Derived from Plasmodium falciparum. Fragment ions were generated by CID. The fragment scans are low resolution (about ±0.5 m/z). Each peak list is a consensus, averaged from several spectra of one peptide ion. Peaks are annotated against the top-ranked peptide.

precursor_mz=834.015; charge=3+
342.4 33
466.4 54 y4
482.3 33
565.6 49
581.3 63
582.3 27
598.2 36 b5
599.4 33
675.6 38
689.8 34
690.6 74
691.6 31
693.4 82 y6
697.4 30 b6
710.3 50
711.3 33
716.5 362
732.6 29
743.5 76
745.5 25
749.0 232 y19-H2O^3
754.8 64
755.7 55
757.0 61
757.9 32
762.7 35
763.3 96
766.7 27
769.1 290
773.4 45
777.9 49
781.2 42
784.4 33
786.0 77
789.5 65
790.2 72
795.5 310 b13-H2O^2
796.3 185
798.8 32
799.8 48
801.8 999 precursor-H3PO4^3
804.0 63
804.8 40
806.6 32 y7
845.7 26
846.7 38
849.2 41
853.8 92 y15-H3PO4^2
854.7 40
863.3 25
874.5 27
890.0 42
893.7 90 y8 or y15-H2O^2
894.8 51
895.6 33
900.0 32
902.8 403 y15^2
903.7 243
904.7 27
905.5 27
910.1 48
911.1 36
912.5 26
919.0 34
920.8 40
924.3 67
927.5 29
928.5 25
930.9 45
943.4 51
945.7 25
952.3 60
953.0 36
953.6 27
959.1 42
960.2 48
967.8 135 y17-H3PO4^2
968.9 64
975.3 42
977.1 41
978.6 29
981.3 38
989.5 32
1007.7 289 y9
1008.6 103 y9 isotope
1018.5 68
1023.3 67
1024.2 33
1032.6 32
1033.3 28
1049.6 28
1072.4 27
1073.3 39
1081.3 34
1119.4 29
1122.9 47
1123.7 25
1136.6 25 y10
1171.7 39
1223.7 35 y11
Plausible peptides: {"AS[Phospho]TEEVS[Phospho]QERSENSIQVSMTK": "tentative, 45%", "AST[Phospho]EEVS[Phospho]QERSENSIQVSMTK": "tentative, 45%"}
These differ only in where the modification sits.
Source protein: Endonuclease ALBA3 (ALBA3, Q8IJX8); Location: 2-22